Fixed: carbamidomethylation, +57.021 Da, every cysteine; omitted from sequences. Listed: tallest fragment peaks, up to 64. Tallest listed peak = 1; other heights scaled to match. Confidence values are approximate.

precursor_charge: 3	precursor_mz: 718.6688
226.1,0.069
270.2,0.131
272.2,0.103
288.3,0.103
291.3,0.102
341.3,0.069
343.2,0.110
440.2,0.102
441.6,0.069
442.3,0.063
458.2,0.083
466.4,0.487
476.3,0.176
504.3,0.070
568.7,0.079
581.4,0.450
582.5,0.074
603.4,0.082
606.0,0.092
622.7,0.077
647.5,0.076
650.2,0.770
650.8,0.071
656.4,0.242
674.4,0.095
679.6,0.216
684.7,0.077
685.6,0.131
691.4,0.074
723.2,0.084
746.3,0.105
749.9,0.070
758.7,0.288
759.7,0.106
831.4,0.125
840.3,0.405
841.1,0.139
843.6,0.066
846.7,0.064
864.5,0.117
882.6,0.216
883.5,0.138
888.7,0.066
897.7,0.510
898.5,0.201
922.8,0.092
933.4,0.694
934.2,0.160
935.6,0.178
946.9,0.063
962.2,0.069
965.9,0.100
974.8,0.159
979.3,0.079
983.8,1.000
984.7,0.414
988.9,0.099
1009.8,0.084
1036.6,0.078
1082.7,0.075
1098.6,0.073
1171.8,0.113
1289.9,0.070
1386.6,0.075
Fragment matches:
y(3) +KYR 466.4
y(4) +D 581.4
y(4)^2 291.3
y(7) +GEN[+0.9840] 882.6
y(9) +VT 1082.7
y(10)^2 +K 606.0
y(11)^2 +F 679.6
y(12)^2 +S 723.2
y(13)^2 +A 758.7
y(14)^2 +Y 840.3
y(15)^2 +D 897.7
y(16)^2 +A 933.4
y(16)^3 622.7
y(17)^2 +T 983.8
b(5) 476.3
b(11) 1171.8
y(7)-H2O 864.5
y(15)-H2O^2 888.7
y(17)-H2O^2 974.8
y(17)^3 or b(13)-H2O^2 656.4
y(4)+i 582.5
y(7)+i 883.5
Leading candidate: TSTADYASFKVTGEN[+0.9840]DKYR
Certainty: very high, 98%
Chemical formula: C93H140N24O35
Monoisotopic mass: 2152.9913 Da
Cleavages seen: 13 of 18
Neutral mass: 2152.985 Da
Order not fixed by the main ion series: T1-S2, G13-N15, K17-R19

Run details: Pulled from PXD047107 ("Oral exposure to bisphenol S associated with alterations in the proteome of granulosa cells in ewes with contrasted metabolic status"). The sample was sourced from Ovis aries. Experimental condition: strain: Ile-de-France; material: granulosa cells from preovulatory follicles; fraction: gel band 2. Proteins were digested with trypsin. Measurements were performed with LTQ Orbitrap Velos as the instrument. Fragment masses are of low resolution, good to about 0.5 m/z.